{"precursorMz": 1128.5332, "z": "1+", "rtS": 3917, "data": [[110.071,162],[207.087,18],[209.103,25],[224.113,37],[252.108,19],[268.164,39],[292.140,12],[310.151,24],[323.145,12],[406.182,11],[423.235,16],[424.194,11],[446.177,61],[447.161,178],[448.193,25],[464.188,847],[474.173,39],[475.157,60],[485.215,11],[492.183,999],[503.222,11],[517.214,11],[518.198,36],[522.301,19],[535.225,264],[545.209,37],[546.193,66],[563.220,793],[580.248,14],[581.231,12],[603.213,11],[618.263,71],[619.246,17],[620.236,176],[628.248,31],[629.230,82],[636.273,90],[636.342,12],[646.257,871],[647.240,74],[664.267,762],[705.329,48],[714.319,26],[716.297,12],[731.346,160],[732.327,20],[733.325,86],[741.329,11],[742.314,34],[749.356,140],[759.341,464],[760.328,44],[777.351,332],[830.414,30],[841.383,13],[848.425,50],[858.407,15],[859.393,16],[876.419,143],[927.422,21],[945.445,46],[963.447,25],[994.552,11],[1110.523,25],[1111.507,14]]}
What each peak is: imm. H (110.071) | internal-HA (209.103) | internal-NH-CO (224.113) | internal-NH (252.108) | internal-HAT-H2O (292.140) | internal-HAT (310.151) | internal-NHA (323.145) | internal-HATL (423.235) | internal-NHAT (424.194) | a4+ (464.188) | b4+ (492.183) | a5+ (535.225) | b5-H2O+ (545.209) | b5-NH3+ (546.193) | b5+ (563.220) | a6+ (636.273) | b6-H2O+ (646.257) | b6-NH3+ (647.240) | b6+ (664.267) | a7+ (749.356) | b7-H2O+ (759.341) | b7-NH3+ (760.328) | b7+ (777.351) | a8+ (848.425) | b8-H2O+ (858.407) | b8-NH3+ (859.393) | b8+ (876.419) | b9-H2O+ (945.445) | b9+ (963.447) | prec-H2O+ (1110.523) | prec-NH3+ (1111.507)
Putative peptide: [-17.0265]-QENHATLVSF
Certainty: 99%
Mods: cyclisation to pyroglutamate on the N-terminus
Formula: C50H73N13O17
Error: +1.1 ppm
Intensity explained: 82%
Backbone bonds with an ion: 6 of 9
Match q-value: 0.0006
Observed mass: 1127.526 Da
Order taken from the database: Q1-H4

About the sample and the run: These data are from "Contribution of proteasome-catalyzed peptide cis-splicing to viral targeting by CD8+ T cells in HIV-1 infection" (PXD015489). Species of origin: Homo sapiens. Experimental condition: strain: C8166; material: T cell line cells; treatment: uninfected; extract: HLA class I-bound peptides (W6/32 immunoprecipitation). Undigested sample; no protease applied. Acquisition instrument: Orbitrap Fusion Lumos.